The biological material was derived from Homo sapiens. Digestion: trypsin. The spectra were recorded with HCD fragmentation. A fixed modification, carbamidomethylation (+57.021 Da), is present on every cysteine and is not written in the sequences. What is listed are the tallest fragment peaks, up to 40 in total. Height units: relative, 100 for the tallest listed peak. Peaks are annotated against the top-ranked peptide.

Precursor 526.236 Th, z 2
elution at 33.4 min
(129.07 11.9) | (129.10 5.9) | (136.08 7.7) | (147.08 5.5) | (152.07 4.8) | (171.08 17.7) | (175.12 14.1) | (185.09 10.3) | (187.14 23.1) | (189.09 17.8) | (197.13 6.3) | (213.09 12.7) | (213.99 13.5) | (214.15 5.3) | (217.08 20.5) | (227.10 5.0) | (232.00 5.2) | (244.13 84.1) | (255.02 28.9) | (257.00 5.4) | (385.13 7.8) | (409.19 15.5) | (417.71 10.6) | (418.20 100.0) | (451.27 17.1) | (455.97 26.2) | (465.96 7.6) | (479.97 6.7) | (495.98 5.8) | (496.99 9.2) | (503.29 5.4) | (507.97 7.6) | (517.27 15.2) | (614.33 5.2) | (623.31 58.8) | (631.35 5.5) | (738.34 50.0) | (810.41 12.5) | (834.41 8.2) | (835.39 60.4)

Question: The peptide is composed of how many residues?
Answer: Residues: 9.

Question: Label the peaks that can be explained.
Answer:
175.12: y_1
451.27: y_3
623.31: y_5
738.34: y_6
835.39: y_7
418.20: y_7^2
217.08: b_2
409.19: y_7-H2O^2
189.09: a_2
185.09: internal-DP-CO
213.09: internal-DP
385.13: internal-DPN(+0.98)G
136.08: imm. Y

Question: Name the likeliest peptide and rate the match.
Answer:
* TDPN(+0.98)GDYIR | 0.99